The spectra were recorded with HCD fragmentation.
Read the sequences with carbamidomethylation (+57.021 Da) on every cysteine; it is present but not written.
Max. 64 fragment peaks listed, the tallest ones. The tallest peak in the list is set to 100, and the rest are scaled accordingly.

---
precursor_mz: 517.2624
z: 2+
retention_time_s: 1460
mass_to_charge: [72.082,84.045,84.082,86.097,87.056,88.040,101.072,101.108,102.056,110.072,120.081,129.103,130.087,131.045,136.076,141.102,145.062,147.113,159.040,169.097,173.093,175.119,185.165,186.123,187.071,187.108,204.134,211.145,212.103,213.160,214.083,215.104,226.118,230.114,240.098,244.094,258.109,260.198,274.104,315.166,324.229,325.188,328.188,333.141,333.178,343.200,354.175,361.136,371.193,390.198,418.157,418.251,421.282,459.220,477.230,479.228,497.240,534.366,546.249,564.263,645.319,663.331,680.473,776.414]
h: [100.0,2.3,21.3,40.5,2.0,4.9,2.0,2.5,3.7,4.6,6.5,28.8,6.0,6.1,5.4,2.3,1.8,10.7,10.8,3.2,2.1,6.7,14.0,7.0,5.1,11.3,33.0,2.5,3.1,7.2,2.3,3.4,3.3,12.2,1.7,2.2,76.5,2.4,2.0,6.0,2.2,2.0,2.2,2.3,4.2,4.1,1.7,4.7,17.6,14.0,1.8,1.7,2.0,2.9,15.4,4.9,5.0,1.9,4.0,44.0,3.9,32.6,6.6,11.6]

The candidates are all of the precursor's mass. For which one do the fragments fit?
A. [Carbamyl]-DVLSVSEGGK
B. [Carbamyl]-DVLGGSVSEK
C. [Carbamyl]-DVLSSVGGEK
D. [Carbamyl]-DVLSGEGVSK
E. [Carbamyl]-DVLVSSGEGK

[Carbamyl]-DVLVSSGEGK, listed as E. Ion types: b and y; matched: 9 for A, 6 for B, 8 for C, 6 for D and 11 for E.

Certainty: 0.99
Ions assigned: {"147.113": "y1 +K", "204.134": "y2 +G", "333.178": "y3 +E", "390.198": "y4 +G", "477.230": "y5 +S", "564.263": "y6 +S", "663.331": "y7 +V", "776.414": "y8 +L", "159.040": "b1 +[Carbamyl]-D", "258.109": "b2 +V", "371.193": "b3 +L", "129.103": "y1-18", "130.087": "y1-17", "186.123": "y2-18", "187.108": "y2-17", "315.166": "y3-18", "459.220": "y5-18", "546.249": "y6-18", "645.319": "y7-18", "240.098": "b2-18", "131.045": "a1", "230.114": "a2", "343.200": "a3", "145.062": "internal-SG", "185.165": "internal-VL-28", "187.071": "internal-GE", "213.160": "internal-VL", "244.094": "internal-GEG", "274.104": "internal-SGE", "361.136": "internal-SSGE", "72.082": "V immonium", "84.045": "E-18 immonium", "84.082": "K-17 immonium", "86.097": "L/I immonium", "88.040": "D immonium", "101.108": "K immonium", "102.056": "E immonium"}